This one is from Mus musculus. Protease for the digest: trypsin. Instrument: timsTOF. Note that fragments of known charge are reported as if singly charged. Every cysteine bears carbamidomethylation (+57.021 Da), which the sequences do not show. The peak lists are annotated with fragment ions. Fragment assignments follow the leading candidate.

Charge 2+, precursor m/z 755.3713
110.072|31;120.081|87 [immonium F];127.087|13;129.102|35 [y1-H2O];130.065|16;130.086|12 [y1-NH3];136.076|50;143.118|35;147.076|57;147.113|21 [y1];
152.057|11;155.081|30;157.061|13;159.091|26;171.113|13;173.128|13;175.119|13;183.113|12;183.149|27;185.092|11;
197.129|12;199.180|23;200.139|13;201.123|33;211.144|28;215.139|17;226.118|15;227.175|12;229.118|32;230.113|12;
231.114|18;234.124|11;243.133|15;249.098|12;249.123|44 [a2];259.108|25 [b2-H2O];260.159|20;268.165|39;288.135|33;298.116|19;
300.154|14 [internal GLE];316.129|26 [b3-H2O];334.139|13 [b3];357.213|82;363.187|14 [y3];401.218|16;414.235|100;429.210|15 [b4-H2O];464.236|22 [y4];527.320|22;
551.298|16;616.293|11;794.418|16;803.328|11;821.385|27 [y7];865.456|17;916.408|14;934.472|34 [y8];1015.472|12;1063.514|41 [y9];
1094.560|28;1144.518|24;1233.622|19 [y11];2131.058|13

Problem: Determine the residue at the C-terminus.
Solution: Lysine, K.

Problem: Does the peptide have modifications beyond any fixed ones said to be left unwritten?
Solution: No, none.

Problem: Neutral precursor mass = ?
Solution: 1508.728 Da = 2 × (m/z − 1.00728).

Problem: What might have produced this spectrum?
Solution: EFGLELDEITSEK
Match confidence: secure, 99%

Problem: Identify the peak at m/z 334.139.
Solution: m/z 334.139 is identified as b3, representing the first 3 residues (EFG), charge 1+.

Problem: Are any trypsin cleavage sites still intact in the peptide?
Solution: No, none.

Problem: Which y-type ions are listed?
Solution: y1, y3, y4, y7, y8, y9 and y11.

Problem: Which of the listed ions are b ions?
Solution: b3.